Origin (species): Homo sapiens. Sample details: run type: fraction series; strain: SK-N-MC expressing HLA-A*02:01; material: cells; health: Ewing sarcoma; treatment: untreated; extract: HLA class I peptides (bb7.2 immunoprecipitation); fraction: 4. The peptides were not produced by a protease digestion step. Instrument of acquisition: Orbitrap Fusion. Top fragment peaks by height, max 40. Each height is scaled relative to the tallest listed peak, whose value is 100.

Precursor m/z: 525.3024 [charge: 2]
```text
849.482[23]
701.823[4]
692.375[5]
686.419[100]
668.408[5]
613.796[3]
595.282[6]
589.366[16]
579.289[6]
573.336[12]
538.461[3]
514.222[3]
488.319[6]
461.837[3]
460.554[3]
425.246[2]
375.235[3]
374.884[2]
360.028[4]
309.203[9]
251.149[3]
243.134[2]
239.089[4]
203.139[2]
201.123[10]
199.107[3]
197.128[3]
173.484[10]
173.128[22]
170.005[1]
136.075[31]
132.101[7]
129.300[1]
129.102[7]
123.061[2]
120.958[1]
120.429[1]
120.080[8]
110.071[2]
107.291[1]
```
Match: SLYPTLSRL
Confidence in the match: 99%
Molecular formula: C48H80N12O14 | Mass error: -1.4 ppm | Explained intensity: 67% | Bond coverage: 6 of 8 | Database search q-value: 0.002 | Source protein: Serine-protein kinase ATM (ATM, Q13315) | Protein's organism: Homo sapiens | Order not fixed by the main ion series: S1-L2, S7-R8
Ions assigned:
ion	m/z
y1	132.101
y3	375.235
y4	488.319
y5	589.366
y6	686.419
y7	849.482
y7^2	425.246
b2	201.123
y6-H2O	668.408
a2	173.128
internal PT	199.107
imm Y	136.075